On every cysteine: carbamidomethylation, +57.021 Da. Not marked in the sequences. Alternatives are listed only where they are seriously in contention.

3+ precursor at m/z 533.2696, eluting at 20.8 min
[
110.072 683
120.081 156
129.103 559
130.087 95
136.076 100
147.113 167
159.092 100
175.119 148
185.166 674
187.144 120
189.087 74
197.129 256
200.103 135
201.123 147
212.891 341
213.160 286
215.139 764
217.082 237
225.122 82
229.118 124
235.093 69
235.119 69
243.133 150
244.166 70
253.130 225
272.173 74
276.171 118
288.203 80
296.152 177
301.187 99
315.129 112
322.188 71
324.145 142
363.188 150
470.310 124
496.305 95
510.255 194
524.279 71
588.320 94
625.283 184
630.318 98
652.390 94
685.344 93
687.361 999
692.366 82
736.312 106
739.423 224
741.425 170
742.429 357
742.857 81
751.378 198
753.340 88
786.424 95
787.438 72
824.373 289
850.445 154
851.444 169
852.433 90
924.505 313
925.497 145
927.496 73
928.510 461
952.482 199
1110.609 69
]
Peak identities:
175.119 → y1 +R
288.203 → y2 +I
652.390 → y6
739.423 → y7 +S
924.505 → y9 +GQ
1110.609 → y11 +SV
685.344 → y14(2+) +GSD
742.857 → y15(2+) +D
229.118 → b2 +ID
850.445 → y8-NH3
201.123 → a2
110.072 → immonium H
Interpretation: IDGSDSVGQSGVAHIR (prob. 0.98)
Mods: none
Mass error: +0.9 ppm
Protein's organism: Danio rerio

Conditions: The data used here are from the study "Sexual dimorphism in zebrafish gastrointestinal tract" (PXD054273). Derived from Danio rerio. The sample: material: gastrointestinal tract. The proteins underwent trypsin digestion. How were the spectra acquired? On Q Exactive HF, using HCD.